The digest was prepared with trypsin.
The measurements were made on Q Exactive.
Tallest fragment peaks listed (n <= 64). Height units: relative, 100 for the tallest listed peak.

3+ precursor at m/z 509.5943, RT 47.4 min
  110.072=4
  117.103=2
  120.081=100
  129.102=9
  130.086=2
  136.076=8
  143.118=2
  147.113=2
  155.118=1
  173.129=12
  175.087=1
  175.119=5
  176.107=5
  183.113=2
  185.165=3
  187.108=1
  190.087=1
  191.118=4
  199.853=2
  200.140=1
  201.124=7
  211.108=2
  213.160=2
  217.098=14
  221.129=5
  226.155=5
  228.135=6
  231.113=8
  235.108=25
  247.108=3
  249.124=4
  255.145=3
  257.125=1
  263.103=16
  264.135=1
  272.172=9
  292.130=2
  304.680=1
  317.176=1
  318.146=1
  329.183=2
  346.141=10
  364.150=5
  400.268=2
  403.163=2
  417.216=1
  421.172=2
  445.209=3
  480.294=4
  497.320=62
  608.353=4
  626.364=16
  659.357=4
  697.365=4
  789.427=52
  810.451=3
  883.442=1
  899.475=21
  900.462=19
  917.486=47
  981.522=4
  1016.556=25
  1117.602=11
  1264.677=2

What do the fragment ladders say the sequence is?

The neutral mass calculated from the precursor m/z 509.5943 and charge 3+ is 1525.761 Da.

Series: y; read from: C-terminus; start: water plus a proton (19.018):
y1 175.119: +156.101 = R
y2 272.172: +97.053 = P
y3 400.268: +128.096 = K
y4 497.320: +97.052 = P
y5 626.364: +129.044 = E
y6 789.427: +163.063 = Y
y7 917.486: +128.059 = Q
y8 1016.556: +99.070 = V
y9 1117.602: +101.046 = T
y10 1264.677: +147.075 = F
Gap from the last y ion to MH+: 262.09 = possibly D + F, or M + M

Reading, N- to C-terminus: <gap 262.09>FTVQYEPKPR (unresolved stretches are given as masses).

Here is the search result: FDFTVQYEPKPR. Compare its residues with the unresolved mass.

Gap 262.09 -> FD (262.095)
The peptide's calculated mass is 1525.757 Da.

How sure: very high
Annotation: 120.081 -> F immonium, 136.076 -> Y immonium, 173.129 -> internal TV-CO, 175.119 -> y1, 183.113 -> internal TV-H2O, 200.140 -> internal VQ-CO, 201.124 -> internal TV, 221.129 -> internal FT-CO, 226.155 -> internal PK, 228.135 -> internal VQ, 231.113 -> internal FT-H2O, 235.108 -> a2, 249.124 -> internal FT, 255.145 -> y2-NH3, 263.103 -> b2, 264.135 -> internal QY-CO, 272.172 -> y2, 292.130 -> internal QY, 304.680 -> y5-H2O++, 329.183 -> internal TVQ, 346.141 -> internal DFT-H2O, 364.150 -> internal DFT, 400.268 -> y3, 403.163 -> internal QYE-H2O, 421.172 -> internal QYE, 480.294 -> y4-NH3, 497.320 -> y4, 608.353 -> y5-H2O, 626.364 -> y5, 789.427 -> y6, 899.475 -> y7-H2O, 900.462 -> y7-NH3, 917.486 -> y7, 1016.556 -> y8, 1117.602 -> y9, 1264.677 -> y10